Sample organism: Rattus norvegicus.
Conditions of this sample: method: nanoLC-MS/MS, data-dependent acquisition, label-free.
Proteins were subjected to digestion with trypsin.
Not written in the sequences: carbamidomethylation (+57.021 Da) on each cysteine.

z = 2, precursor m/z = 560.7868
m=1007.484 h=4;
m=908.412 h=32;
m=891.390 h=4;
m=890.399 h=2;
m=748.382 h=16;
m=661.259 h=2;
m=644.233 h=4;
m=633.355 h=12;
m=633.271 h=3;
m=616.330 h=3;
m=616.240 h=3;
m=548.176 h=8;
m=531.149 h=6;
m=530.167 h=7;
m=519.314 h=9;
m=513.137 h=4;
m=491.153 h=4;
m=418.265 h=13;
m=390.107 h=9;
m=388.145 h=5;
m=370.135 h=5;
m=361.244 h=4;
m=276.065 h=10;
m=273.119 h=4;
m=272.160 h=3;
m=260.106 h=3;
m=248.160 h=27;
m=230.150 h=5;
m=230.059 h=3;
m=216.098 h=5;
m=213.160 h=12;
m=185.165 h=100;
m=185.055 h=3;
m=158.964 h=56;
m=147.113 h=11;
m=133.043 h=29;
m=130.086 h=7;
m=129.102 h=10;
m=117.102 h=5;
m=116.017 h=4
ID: LVCDNTGITK
Reliability: near certain
Modifications: only the fixed ones; Theoretical neutral mass: 1119.5594 Da; Explained intensity: 75%; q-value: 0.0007; Neutral mass: 1119.559 Da; Residues the ladder does not order: none
Ions assigned: {"y1-H2O": 129.102, "y1-NH3": 130.086, "imm C(cam)": 133.043, "y1": 147.113, "a2": 185.165, "b2": 213.160, "int NT": 216.098, "y2-H2O": 230.150, "y2": 248.160, "int VC": 260.106, "int TGI": 272.160, "int NTG": 273.119, "int CD": 276.065, "y3": 361.244, "int DNTG": 388.145, "int CDN": 390.107, "y4": 418.265, "int CDNT": 491.153, "y5": 519.314, "y6-NH3": 616.330, "y6": 633.355, "y7": 748.382, "y8-H2O": 890.399, "y8-NH3": 891.390, "y8": 908.412, "y9": 1007.484}